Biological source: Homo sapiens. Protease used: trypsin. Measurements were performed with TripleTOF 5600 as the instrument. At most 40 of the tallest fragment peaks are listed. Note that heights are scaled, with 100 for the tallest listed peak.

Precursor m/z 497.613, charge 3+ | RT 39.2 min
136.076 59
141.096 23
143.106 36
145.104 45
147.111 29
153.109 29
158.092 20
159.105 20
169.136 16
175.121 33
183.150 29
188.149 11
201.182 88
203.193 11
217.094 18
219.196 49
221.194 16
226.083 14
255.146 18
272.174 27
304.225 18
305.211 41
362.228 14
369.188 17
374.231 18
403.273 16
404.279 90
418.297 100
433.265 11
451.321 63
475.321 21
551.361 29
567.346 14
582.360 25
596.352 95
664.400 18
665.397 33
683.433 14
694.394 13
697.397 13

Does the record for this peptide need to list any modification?
Yes; an iTRAQ 8-plex tag on the N-terminus.

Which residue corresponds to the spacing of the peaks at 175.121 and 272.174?
The interval measures 97.053 and matches proline (P), residue mass 97.053.

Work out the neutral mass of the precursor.
1489.817 Da [(m/z − 1.00728) × 3].

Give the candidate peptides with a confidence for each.
[iTRAQ8plex]-VFNETPINPR
Est. probability: 0.99

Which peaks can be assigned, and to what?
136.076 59 ?
141.096 23 ?
143.106 36 ?
145.104 45 ?
147.111 29 ?
153.109 29 ?
158.092 20 y_1-NH3
159.105 20 ?
169.136 16 ?
175.121 33 y_1
183.150 29 ?
188.149 11 ?
201.182 88 ?
203.193 11 ?
217.094 18 ?
219.196 49 ?
221.194 16 ?
226.083 14 ?
255.146 18 y_2-NH3
272.174 27 y_2
304.225 18 ?
305.211 41 ?
362.228 14 ?
369.188 17 y_3-NH3
374.231 18 ?
403.273 16 ?
404.279 90 b_1
418.297 100 ?
433.265 11 ?
451.321 63 ?
475.321 21 ?
551.361 29 ?
567.346 14 ?
582.360 25 ?
596.352 95 y_5
664.400 18 ?
665.397 33 b_3
683.433 14 ?
694.394 13 ?
697.397 13 y_6

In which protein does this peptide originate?
Coatomer subunit gamma-1 (COPG1, Q9Y678), residues 33 to 42.

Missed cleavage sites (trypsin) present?
Zero missed sites.